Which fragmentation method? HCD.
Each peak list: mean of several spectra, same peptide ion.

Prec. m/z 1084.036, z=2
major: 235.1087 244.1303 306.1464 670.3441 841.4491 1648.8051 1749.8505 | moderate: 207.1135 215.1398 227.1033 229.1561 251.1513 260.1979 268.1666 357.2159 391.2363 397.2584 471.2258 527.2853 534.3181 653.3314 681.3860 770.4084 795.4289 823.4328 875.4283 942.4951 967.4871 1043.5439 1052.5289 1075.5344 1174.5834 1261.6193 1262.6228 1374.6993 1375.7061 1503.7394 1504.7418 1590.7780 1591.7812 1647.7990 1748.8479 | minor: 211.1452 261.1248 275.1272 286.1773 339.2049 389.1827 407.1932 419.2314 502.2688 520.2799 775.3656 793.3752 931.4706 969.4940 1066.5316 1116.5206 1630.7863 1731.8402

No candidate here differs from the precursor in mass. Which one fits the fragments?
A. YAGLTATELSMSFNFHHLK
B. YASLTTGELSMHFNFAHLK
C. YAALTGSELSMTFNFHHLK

C, that is, YAALTGSELSMTFNFHHLK.

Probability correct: 99%
Ion assignments: 306.15 b3, 235.11 b2, 1749.85 y15 iso1, 1648.81 y14 iso1, 1262.62 y10 iso1, 1261.62 y10, 1647.80 y14, 1748.85 y15, 1375.71 y11 iso1, 1374.70 y11, 1043.54 y8, 397.26 y3, 1174.58 y9, 534.32 y4, 1591.78 y13 iso1, 207.11 a2, 391.24 a4, 795.43 y6, 1504.74 y12 iso1, 942.50 y7, 1503.74 y12, 1590.78 y13, 1075.53 prec-NH3 2+, 681.39 y5, 268.17 int(ALT-H2O), 251.15 int(HL), 260.20 y2, 215.14 int(LT), 357.22 int(AALT), 775.37 b8-H2O, 793.38 b8, 931.47 y16 2+, 419.23 b4, 1630.79 y14-NH3, 286.18 int(ALT), 502.27 b5-H2O, 275.13 int(HH), 520.28 b5